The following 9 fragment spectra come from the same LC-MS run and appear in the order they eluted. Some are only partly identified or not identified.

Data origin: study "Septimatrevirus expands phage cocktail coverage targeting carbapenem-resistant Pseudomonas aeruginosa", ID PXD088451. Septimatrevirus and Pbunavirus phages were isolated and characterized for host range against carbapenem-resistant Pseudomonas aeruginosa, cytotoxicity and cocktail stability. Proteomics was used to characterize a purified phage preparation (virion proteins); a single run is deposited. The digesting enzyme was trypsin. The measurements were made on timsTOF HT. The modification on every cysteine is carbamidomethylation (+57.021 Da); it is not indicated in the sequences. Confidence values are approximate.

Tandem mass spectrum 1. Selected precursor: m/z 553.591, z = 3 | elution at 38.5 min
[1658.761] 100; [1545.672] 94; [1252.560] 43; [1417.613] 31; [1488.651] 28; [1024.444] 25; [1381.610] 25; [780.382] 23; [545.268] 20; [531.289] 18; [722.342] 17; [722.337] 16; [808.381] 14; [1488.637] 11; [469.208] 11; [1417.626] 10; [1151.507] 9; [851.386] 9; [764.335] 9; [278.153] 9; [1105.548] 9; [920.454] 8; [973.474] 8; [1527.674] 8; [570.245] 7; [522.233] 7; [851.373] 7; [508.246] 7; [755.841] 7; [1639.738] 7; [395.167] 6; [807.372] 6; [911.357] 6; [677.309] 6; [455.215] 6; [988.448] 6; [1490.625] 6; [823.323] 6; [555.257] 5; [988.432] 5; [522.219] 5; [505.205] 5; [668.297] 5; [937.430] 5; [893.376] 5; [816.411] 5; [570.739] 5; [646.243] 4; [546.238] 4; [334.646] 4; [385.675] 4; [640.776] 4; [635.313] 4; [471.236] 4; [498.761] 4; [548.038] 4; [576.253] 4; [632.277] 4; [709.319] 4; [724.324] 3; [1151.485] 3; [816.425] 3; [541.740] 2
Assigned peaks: 278.153: y2, 522.219: y4, 635.313: y5, 722.337: y6, 851.386: y7, 988.448: y8, 1151.507: y9, 576.253: y9++, 640.776: y10++, 1417.613: y11, 709.319: y11++, 1488.637: y12, 1545.672: y13, 508.246: b5, 808.381: b7, 937.430: b8, 469.208: b8++, 1024.444: b9, 1252.560: b11, 1381.610: b12, 505.205: y4-NH3, 1527.674: y13-H2O, 764.335: y13-H2O++, 780.382: a7, 1658.761: parent, 395.167: int(GAHE)
Candidate sequences: {"LGAHEYHESIDEMK": "very high, 99%"}
Elemental formula: C71H107N19O25S | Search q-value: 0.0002

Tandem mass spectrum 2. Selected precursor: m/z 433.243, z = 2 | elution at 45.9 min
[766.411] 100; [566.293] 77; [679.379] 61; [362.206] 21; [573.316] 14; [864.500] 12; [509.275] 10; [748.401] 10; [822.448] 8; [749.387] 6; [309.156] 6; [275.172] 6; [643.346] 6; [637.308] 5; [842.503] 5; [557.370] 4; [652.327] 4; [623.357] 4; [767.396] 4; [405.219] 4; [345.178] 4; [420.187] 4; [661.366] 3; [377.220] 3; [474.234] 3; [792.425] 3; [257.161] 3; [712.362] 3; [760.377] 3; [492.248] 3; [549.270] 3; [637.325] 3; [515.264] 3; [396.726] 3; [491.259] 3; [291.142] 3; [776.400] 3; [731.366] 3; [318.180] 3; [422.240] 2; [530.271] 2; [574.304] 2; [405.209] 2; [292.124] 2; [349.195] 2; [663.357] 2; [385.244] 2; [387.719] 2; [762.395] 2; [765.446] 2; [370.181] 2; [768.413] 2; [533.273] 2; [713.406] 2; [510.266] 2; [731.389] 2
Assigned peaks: 275.172: y2, 362.206: y3, 509.275: y4, 566.293: y5, 679.379: y6, 766.411: y7, 257.161: y2-H2O, 345.178: y3-NH3, 491.259: y4-H2O, 492.248: y4-NH3, 549.270: y5-NH3, 661.366: y6-H2O, 748.401: y7-H2O, 749.387: y7-NH3, 318.180: int(LGF), 420.187: int(GFSQ)
Candidate sequences: {"VSLGFSQK": "very high, 99%"}
Elemental formula: C39H64N10O12 | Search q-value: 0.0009

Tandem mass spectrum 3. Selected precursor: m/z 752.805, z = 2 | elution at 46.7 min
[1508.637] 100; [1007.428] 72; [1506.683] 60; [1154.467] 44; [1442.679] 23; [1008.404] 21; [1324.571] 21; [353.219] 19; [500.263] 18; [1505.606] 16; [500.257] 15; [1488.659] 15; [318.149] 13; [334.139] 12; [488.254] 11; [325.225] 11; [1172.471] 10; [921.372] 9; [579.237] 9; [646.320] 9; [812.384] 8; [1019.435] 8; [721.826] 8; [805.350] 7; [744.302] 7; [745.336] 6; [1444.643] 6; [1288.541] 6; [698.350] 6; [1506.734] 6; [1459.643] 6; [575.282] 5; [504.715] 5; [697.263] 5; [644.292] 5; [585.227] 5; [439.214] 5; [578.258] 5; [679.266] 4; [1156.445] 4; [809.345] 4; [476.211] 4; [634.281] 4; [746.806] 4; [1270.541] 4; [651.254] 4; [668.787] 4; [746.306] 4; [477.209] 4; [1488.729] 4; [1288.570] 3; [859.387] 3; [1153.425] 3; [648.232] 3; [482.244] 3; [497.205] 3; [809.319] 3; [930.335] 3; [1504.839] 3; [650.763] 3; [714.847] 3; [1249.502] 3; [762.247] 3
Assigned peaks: 476.211: y4, 575.282: y5, 646.320: y6, 921.372: y8, 1008.404: y9, 504.715: y9++, 650.763: y11++, 334.139: b3, 497.205: b4, 930.335: b8, 744.302: parent-NH3++
Candidate sequences: {"GFEYSDCAVDDAR": "high, 90%"}
Elemental formula: C62H89N17O25S | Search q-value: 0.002

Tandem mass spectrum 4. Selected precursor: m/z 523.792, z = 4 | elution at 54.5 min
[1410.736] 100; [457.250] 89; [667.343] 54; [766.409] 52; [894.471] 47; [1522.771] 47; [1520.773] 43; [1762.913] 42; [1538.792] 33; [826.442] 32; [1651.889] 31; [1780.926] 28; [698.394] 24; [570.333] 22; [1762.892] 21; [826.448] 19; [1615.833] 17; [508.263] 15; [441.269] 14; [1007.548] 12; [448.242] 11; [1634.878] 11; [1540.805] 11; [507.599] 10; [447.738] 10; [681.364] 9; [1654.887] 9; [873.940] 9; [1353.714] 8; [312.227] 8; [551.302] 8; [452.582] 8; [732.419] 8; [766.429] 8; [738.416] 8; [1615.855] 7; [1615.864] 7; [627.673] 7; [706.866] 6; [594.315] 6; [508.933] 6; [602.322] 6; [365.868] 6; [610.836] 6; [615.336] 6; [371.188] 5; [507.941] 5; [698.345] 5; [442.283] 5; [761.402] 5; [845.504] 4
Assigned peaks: 732.419: y6, 845.504: y7, 1353.714: y11, 1410.736: y12, 1538.792: y13, 1651.889: y14, 826.442: y14++, 551.302: y14+++, 1780.926: y15, 594.315: y15+++, 312.227: b3, 441.269: b4, 610.836: y10-H2O++, 1520.773: y13-H2O, 1634.878: y14-NH3, 1762.913: y15-H2O
Candidate sequences: {"LVVELQGDQQHLSEQLKK": "high, 90%"}
Elemental formula: C91H154N26O30 | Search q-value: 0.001

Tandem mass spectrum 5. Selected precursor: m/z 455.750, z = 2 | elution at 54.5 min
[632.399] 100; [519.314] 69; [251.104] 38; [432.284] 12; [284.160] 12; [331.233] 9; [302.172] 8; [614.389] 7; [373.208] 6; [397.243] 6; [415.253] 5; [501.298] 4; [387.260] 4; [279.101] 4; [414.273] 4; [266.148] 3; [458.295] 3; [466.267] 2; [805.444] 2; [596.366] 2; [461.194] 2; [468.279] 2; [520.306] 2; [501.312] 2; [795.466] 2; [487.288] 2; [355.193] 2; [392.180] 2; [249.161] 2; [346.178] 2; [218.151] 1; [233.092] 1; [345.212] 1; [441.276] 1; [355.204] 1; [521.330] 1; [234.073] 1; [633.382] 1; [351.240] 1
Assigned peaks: 218.151: y2, 331.233: y3, 432.284: y4, 519.314: y5, 632.399: y6, 795.466: y7, 279.101: b2, 392.180: b3, 414.273: y4-H2O, 415.253: y4-NH3, 501.298: y5-H2O, 614.389: y6-H2O, 251.104: a2, 284.160: int(LST-H2O), 302.172: int(LST), 373.208: int(STLA)
Candidate sequences: {"DYLSTLAK": "very high, 99%"}
Elemental formula: C41H67N9O14 | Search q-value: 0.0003 | Protein match: Internal (Core) protein (A0A6M4B765) | Position in protein: 213-220

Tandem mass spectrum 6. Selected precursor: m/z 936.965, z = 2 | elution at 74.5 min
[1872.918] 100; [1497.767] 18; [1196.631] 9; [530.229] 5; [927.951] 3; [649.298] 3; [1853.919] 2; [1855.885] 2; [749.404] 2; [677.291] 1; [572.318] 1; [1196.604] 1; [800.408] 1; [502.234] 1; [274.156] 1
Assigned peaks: 572.318: y5, 1196.631: y11, 1497.767: y14, 530.229: b5, 677.291: b6, 502.234: a5, 649.298: a6, 927.951: parent-H2O++, 1872.918: parent
Candidate sequences: {"[Gln->pyro-Glu]-QYTPGFPGDLIEDGPKR": "high, 90%"}
Elemental formula: C85H125N21O27 | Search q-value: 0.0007 | Protein match: Virion protein (A0A6M4B7P5) | Position in protein: 9-25

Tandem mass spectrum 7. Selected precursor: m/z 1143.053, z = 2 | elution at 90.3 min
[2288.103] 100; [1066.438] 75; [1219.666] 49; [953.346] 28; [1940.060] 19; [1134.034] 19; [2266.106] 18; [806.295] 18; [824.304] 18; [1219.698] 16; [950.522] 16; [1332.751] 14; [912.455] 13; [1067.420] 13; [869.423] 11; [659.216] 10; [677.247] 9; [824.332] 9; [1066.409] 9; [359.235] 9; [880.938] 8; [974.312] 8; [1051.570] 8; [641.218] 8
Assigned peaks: 359.235: y3, 1051.570: y9, 1219.666: y11, 1332.751: y12, 677.247: b8, 824.304: b9, 953.346: b10, 1066.438: b11, 659.216: b8-H2O, 806.295: b9-H2O, 1134.034: parent-H2O++
Candidate sequences: {"AGDSSDSGFELPAYTTVDLLAR": "high, 90%"}
Elemental formula: C99H153N25O37 | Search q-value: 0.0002

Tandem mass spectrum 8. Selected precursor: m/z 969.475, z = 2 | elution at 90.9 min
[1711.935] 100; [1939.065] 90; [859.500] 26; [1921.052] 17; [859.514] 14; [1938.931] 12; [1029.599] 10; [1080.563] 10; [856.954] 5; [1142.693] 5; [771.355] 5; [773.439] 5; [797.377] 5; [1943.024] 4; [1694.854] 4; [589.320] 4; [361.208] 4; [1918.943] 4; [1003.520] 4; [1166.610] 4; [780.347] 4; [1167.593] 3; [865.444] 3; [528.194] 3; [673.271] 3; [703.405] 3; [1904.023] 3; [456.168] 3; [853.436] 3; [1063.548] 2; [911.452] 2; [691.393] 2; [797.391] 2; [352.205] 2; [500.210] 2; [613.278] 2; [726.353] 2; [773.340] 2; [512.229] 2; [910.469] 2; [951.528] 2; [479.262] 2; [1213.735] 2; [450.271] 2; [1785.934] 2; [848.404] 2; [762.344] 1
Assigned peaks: 361.208: y3, 589.320: y5, 773.439: y7, 1003.520: y9, 1166.610: y10, 797.391: y14++, 1694.854: y15, 673.271: b6, 456.168: b4-H2O, 528.194: b5-NH3
Candidate sequences: {"DQTEAQVYTEALDIDVK": "high, 90%"}
Elemental formula: C83H132N20O33 | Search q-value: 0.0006 | Protein match: Tail fiber protein (A0A6M4BD05) | Position in protein: 51-67

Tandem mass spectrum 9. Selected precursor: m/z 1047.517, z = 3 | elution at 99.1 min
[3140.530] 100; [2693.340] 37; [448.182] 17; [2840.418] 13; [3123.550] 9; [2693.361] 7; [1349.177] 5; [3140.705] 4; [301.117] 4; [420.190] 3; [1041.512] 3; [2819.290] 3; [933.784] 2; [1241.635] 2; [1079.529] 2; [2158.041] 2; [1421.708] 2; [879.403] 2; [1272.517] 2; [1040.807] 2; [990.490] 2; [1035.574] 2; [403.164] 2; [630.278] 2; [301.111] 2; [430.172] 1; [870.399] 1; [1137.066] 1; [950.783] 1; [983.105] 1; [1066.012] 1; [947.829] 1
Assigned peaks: 2693.340: y24, 2840.418: y25, 301.117: b4, 448.182: b5, 870.399: b9, 2158.041: b20, 1079.529: b20++, 430.172: b5-H2O, 420.190: a5, 1041.512: parent-H2O+++, 3140.530: parent
Candidate sequences: {"DGGAFPDPILGLDWSYLKPDEPGPDELAR": "low, 60%"}